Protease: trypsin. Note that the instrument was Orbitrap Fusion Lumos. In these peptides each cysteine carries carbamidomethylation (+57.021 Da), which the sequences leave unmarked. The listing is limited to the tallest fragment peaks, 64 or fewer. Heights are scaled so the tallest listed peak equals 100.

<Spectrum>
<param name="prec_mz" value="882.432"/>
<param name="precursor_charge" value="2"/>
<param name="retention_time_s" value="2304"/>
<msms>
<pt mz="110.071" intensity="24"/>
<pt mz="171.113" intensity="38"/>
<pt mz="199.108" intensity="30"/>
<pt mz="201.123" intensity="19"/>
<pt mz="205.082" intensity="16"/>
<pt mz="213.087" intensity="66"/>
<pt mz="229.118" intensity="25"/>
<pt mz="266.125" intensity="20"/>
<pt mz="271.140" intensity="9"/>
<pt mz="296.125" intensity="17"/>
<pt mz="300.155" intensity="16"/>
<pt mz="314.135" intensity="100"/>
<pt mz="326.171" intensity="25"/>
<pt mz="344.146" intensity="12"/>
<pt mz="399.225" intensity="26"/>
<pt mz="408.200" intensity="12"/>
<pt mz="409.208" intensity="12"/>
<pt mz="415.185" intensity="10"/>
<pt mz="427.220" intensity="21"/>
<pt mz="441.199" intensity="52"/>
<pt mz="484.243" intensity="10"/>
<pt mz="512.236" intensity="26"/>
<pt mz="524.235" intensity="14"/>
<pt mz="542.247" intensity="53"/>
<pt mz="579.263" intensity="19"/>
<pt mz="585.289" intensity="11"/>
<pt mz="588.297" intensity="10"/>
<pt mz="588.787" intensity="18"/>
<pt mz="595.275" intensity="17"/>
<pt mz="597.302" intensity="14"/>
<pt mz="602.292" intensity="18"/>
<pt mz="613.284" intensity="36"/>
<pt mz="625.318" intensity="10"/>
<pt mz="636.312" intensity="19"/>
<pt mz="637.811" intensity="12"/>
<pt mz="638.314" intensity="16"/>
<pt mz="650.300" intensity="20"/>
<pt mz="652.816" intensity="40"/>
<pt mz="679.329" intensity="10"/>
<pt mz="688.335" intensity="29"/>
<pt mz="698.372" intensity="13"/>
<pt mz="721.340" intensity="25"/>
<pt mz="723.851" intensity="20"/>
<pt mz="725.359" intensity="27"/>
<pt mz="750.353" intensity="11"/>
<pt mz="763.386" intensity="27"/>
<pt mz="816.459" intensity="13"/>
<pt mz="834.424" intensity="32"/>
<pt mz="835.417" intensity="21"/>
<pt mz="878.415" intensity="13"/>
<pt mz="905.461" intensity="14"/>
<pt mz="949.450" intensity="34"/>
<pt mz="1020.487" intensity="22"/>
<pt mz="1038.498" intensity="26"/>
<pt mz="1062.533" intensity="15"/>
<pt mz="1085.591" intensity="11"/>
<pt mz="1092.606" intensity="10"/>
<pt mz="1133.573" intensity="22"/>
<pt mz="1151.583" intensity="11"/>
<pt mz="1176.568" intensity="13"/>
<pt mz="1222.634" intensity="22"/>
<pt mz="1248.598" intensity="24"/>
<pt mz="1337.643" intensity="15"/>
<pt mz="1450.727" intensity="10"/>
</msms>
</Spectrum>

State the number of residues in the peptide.
Residue count: 17.

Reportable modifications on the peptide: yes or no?
No modification to report.

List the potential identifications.
TPDLDAINAQHQAALDA (0.99)

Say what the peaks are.
y2 +DA (205.08), y6 (588.30), y7 +H (725.36), y10 +NAQ (1038.50), y11 +I (1151.58), y13 +DA (1337.64), y14 +L (1450.73), b2 +TP (199.11), b3 +D (314.14), b4 +L (427.22), b5 +D (542.25), b6 +A (613.28), b11 (1176.57), b11^2+ (588.79), b12^2+ +Q (652.82), b13^2+ +A (688.34), b14^2+ +A (723.85), y3-H2O (300.16), y10-H2O (1020.49), y11-H2O (1133.57), b3-H2O (296.13), b4-H2O (409.21), b5-H2O (524.24), b6-H2O (595.28), b13-H2O^2+ (679.33), a2 (171.11), a4 (399.23), a6 (585.29), internal DL-CO (201.12), internal PD (213.09), internal DL (229.12), internal QH (266.13), internal QAA (271.14), internal PDL (326.17), internal DLD (344.15), internal HQAA (408.20), internal DLDA (415.19), internal PDLD (441.20), internal PDLDA (512.24), internal PDLDAI (625.32), imm(H) (110.07)

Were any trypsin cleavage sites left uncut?
None present.

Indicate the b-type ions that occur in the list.
b2, b3, b4, b5, b6, b11, b12, b13 and b14.